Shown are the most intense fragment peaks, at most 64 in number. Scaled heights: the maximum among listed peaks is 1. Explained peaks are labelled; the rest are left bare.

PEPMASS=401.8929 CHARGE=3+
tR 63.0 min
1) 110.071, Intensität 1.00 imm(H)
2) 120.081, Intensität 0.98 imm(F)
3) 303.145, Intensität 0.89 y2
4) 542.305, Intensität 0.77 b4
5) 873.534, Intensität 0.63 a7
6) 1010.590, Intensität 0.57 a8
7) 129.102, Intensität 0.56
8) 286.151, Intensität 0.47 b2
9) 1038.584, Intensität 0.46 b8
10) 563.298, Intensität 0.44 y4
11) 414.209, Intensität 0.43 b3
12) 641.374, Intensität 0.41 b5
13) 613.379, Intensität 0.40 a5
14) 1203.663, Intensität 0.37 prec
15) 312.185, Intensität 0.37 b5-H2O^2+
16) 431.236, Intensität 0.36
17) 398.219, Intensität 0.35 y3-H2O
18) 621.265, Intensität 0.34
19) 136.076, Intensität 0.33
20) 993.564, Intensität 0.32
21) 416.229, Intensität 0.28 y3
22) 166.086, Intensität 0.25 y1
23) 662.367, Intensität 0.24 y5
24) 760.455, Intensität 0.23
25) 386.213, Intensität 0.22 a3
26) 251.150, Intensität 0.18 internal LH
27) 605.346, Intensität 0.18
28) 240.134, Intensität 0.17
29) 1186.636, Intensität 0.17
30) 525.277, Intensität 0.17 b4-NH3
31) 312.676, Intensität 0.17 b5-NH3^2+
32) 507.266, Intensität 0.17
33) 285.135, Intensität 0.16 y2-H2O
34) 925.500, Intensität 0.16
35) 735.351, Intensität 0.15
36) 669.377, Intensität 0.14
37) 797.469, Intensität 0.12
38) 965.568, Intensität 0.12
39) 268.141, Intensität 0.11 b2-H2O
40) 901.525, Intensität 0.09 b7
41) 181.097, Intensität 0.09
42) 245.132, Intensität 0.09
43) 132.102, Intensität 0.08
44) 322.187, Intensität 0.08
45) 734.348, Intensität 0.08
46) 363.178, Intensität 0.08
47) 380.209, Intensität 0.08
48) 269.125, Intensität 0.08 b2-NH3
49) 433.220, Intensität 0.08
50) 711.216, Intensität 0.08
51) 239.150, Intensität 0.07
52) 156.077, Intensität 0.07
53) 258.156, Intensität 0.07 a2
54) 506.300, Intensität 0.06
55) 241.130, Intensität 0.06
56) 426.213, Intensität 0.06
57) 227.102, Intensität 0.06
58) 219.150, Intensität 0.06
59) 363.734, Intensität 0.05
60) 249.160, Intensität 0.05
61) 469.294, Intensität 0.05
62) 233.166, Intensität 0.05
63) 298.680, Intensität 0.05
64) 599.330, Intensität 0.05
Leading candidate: REQKVFLHF
Estimated confidence: 0.99
Calculated mass: 1202.6560 Da; Intensity explained: 68%; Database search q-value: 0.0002; From protein: Phosphatidylinositol 3,4,5-trisphosphate 5-phosphatase 1 (INPP5D, Q92835); Protein's organism: Homo sapiens; Observed mass: 1202.657 Da; Stretches of unproven order: R1-E2

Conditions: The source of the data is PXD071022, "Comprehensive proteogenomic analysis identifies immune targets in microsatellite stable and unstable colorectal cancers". Taxon: Homo sapiens. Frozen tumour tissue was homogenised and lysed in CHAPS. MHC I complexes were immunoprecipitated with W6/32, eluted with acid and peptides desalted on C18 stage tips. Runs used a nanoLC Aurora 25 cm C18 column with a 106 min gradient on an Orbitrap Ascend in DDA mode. Experimental condition: material: primary tumor tissue (large intestine); clinical group: colorectal adenocarcinoma; extract: HLA class I peptides (W6/32 immunoprecipitation). Take into account that no protease digestion was applied to these peptides. Instrument for these spectra: Orbitrap Ascend.